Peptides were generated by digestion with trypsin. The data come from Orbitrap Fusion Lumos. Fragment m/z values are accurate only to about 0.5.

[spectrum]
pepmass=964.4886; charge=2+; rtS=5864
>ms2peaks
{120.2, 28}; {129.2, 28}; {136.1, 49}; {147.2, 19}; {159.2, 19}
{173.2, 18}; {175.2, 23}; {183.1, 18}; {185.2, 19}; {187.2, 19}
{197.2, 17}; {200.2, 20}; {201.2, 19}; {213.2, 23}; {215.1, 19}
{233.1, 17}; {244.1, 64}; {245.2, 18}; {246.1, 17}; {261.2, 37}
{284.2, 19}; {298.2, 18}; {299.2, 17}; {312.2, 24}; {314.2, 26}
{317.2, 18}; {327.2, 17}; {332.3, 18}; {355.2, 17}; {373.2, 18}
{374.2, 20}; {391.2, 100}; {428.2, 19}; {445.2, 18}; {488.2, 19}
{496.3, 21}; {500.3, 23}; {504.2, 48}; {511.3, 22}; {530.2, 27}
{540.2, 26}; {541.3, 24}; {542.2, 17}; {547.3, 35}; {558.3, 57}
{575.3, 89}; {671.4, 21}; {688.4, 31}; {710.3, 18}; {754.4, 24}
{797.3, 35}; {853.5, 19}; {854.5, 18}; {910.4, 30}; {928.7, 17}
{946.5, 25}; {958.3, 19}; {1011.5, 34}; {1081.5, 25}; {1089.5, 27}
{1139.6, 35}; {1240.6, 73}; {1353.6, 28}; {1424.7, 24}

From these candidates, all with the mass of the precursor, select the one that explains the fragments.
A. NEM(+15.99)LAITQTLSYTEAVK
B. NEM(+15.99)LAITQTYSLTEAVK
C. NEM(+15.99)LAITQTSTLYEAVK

The peptide is NEM(+15.99)LAITQTLSYTEAVK (A). Counting the matched b and y ions gives 17 for A, 15 for B and 14 for C.

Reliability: 99%
Ions assigned: immonium Y (136.1) | y1 (147.2) | b2 (244.1) | y2 (246.1) | y3 (317.2) | b3-NH3 (374.2) | b3 (391.2) | y4-H2O (428.2) | b4 (504.2) | y5-NH3 (530.2) | y5 (547.3) | b5-NH3 (558.3) | b5 (575.3) | b6-NH3 (671.4) | b6 (688.4) | y6 (710.3) | y7 (797.3) | y8 (910.4) | y9 (1011.5) | y10 (1139.6) | y11 (1240.6) | y13 (1424.7)